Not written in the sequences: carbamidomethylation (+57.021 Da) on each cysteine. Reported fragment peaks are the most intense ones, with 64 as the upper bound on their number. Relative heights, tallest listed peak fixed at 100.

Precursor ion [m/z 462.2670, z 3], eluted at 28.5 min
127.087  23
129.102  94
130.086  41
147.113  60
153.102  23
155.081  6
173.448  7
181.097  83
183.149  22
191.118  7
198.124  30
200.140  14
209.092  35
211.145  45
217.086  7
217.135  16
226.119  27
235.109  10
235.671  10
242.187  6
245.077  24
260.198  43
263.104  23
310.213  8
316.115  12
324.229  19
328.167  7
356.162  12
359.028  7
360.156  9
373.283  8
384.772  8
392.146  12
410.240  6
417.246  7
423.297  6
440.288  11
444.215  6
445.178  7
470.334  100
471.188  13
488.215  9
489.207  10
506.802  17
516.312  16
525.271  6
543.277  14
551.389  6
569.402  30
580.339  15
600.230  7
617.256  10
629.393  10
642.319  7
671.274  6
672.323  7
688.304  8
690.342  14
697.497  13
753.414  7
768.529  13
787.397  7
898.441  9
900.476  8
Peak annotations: 127.087 = a1, 129.102 = y1-H2O, 130.086 = y1-NH3, 147.113 = y1, 155.081 = b1, 183.149 = int. PL-CO, 198.124 = a2, 200.140 = int. AK, 209.092 = b2-NH3, 211.145 = int. PL, 226.119 = b2, 235.109 = int. FD-CO, 235.671 = y4++, 242.187 = y2-H2O, 245.077 = int. DE, 260.198 = y2, 263.104 = int. FD, 310.213 = int. VPL, 316.115 = int. DEA, 324.229 = int. PLI, 356.162 = b3-NH3, 373.283 = y3, 384.772 = y7++, 392.146 = int. FDE, 423.297 = int. VPLI, 440.288 = y8-H2O++, 470.334 = y4, 471.188 = b4-NH3, 488.215 = b4, 506.802 = y9++, 569.402 = y5, 580.339 = y10++, 600.230 = b5-NH3, 617.256 = b5, 671.274 = b6-NH3, 697.497 = y6, 768.529 = y7
Top candidate: (+26)-QAFDEAKVPLIK, fair
Measured neutral mass: 1383.779 Da

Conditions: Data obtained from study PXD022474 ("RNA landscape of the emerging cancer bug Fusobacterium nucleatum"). Organism: Fusobacterium nucleatum subsp. nucleatum ATCC 23726. The peptides come from proteins digested with trypsin. For these measurements the instrument was Orbitrap Fusion and fragmentation was done by HCD.